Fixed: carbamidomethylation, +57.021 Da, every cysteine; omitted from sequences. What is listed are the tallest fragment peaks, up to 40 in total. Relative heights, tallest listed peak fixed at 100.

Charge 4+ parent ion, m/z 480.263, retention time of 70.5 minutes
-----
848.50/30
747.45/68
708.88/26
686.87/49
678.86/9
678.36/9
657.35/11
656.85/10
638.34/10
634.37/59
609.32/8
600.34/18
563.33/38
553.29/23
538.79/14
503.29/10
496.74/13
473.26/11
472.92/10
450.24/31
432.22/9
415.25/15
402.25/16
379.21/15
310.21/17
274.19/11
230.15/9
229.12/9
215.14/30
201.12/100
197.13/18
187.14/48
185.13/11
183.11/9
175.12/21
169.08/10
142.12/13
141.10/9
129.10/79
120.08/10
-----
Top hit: DLTKPAVLEVITPTQVR plus a calcium ion in place of two protons (+37.947 Da), site not determined 40%; else something unlisted 60%
Neutral mass: 1917.023 Da
Assigned peaks:
- 175.12: y1
- 201.12: a2
- 229.12: b2
- 274.19: y2
- 402.25: y3
- 503.29: y4
- 600.34: y5
- 609.32: b11++
- 638.34: y11-NH3++

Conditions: Proteolytic enzyme: trypsin. Spectra were recorded on Q Exactive HF using HCD fragmentation.